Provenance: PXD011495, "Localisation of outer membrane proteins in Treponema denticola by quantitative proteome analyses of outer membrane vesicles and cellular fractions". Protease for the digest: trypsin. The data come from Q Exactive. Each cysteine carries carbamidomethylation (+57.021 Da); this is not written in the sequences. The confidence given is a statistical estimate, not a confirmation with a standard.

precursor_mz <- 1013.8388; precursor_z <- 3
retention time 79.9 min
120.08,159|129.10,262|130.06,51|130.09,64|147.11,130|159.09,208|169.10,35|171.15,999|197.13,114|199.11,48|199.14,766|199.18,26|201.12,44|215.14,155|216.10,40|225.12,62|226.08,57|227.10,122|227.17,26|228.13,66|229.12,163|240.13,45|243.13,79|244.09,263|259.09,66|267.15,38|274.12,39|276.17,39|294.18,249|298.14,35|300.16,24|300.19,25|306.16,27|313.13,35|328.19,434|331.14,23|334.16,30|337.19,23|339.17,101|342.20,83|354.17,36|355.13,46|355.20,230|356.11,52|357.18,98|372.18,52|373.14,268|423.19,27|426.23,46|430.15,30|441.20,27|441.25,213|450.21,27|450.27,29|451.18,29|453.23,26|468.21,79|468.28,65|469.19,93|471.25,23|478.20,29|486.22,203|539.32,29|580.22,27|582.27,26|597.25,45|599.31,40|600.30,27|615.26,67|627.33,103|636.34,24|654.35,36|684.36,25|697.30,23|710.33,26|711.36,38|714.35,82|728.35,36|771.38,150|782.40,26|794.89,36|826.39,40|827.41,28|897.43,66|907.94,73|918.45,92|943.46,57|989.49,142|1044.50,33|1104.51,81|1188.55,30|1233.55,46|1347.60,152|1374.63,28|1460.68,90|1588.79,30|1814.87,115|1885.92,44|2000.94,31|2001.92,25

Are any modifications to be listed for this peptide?
Negative.

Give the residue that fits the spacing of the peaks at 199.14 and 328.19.
That is a gap of 129.05, so it matches glutamate (E) (residue mass 129.04).

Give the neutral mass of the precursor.
A neutral mass of 3038.495 Da follows from (m/z − 1.00728) × 3.

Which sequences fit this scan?
VVEINEELLDAPEKINEDAFGSWFFK
P(correct): 0.99
Alternative assignments: none in contention

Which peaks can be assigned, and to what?
171.15 → a2+
199.14 → b2+
328.19 → b3+
373.14 → internal NEE
244.09 → internal NE
129.10 → y1-H2O+
294.18 → y2+
355.20 → internal PEK
441.25 → y3+
159.09 → immonium W
486.22 → internal EINE
229.12 → internal VE
120.08 → immonium F
215.14 → internal EI-CO
1347.60 → y11+
771.38 → y6+
989.49 → y8+
147.11 → y1+
227.10 → internal PE
1814.87 → y15+
627.33 → y4+
339.17 → internal EIN-H2O
357.18 → internal EIN
918.45 → y7+
1460.68 → y12+
342.20 → internal VEI
1104.51 → y9+
243.13 → internal EI
907.94 → y15++
228.13 → internal IN
259.09 → internal EE
468.28 → internal PEKI
130.09 → y1-NH3+
225.12 → internal EI-H2O
943.46 → y16++
226.08 → internal NE-H2O
372.18 → internal EEL
199.11 → internal PE-CO
426.23 → internal APEK
1233.55 → y10+
201.12 → internal VE-CO
1885.92 → y16+
216.10 → internal NE-CO
276.17 → y2-H2O+
274.12 → internal SW
711.36 → internal PEKINE
794.89 → y13++
354.17 → internal EEL-H2O
313.13 → internal GSW-H2O
298.14 → internal APE
169.10 → internal AP
2000.94 → y17+
1588.79 → y13+
430.15 → internal NEDA
334.16 → internal WF
478.20 → internal FGSW
306.16 → internal WF-CO
199.18 → internal LL-CO
227.17 → internal LL
684.36 → b6+
300.19 → a3+
300.16 → internal LDA
337.19 → internal PEK-H2O
471.25 → internal ELLD
331.14 → internal GSW

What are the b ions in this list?
b2, b3 and b6.

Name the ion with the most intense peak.
The peak at m/z 171.15 is a2+: the first 2 residues (VV), charge 1+, minus CO.

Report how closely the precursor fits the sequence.
The calculated m/z equals 1013.8377; accordingly, the error equals +1.1 ppm.

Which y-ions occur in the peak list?
y1, y2, y3, y4, y6, y7, y8, y9, y10, y11, y12, y13, y15, y16 and y17.